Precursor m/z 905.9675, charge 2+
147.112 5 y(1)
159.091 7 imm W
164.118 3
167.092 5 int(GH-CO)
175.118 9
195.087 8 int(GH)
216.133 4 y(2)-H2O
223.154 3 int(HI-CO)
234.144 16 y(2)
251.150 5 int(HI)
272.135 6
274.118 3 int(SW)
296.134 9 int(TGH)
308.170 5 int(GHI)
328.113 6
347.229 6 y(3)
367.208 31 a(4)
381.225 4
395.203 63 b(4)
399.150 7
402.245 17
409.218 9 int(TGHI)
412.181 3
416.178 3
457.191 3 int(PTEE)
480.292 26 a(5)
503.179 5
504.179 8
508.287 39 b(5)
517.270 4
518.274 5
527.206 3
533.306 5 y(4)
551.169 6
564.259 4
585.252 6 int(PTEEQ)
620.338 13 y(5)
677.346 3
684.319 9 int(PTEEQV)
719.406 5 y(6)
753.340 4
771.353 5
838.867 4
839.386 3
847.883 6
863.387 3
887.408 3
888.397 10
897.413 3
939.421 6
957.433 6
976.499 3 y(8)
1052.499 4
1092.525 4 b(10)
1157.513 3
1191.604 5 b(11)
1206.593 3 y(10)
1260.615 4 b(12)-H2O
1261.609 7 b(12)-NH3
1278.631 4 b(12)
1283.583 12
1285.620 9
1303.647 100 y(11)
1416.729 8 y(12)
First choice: VTGHIPTEEQVSWLSK
Estimated probability: 99%
Competing matches: none found
PTMs: none
Explained intensity: 71%
Protein's organism: Homo sapiens
Cleavage: one end was not made by the enzyme

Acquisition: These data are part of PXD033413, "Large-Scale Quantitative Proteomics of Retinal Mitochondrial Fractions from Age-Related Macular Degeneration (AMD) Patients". The biological material was derived from Homo sapiens. Experimental condition: material: retinal pigment epithelium, organelle-enriched fraction; clinical group: early AMD (Minnesota Grading System stage 2). For digestion, trypsin was used. Acquisition was done on Orbitrap Fusion Lumos.